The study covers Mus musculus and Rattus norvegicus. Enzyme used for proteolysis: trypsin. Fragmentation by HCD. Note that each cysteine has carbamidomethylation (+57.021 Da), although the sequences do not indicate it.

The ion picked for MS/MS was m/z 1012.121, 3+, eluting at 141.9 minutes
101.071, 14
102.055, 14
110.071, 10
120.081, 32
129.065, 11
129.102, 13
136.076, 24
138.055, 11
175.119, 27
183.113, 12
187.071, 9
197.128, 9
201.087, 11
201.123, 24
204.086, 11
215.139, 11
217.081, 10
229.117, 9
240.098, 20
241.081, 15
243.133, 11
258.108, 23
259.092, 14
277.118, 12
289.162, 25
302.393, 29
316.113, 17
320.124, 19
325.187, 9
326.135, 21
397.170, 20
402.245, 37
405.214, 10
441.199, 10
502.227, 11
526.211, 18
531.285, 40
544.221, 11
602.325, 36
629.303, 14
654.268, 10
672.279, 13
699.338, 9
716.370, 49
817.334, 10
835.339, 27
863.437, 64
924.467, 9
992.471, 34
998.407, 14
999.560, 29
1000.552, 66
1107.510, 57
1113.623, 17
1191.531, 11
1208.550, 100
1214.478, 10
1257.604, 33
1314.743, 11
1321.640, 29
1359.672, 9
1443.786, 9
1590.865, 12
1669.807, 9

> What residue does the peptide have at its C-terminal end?
R, arginine.

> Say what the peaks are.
{"1208.550": "y10", "863.437": "y7", "1107.510": "y9", "716.370": "y6", "531.285": "y4", "402.245": "y3", "602.325": "y5", "992.471": "y8", "120.081": "Imm-F", "1321.640": "y11", "835.339": "b7", "175.119": "y1", "289.162": "y2", "201.123": "a2", "136.076": "Imm-Y", "258.108": "int(EQ)", "326.135": "b3-H2O", "240.098": "int(EQ-H2O)", "397.170": "b4-H2O", "526.211": "b5-H2O", "316.113": "int(DAE)", "241.081": "int(EE-H2O)", "998.407": "b8", "102.055": "a1", "101.071": "Imm-Q", "259.092": "int(EE)", "672.279": "b6", "277.118": "int(EF)", "201.087": "int(AE)", "243.133": "int(EL)", "215.139": "int(LT)", "544.221": "b5", "1191.531": "y10-NH3", "1214.478": "b10", "654.268": "b6-H2O", "817.334": "b7-H2O", "217.081": "int(SE)", "229.117": "b2", "699.338": "y6-NH3", "187.071": "int(DA)", "197.128": "int(LT-H2O)"}

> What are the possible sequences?
EVDAEQYYSELEEQLTDEFNAELNR
Probability: 99%

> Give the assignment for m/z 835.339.
mz=835.339; ion=b7; description=the first 7 residues (EVDAEQY), charge 1+

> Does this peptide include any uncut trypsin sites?
No.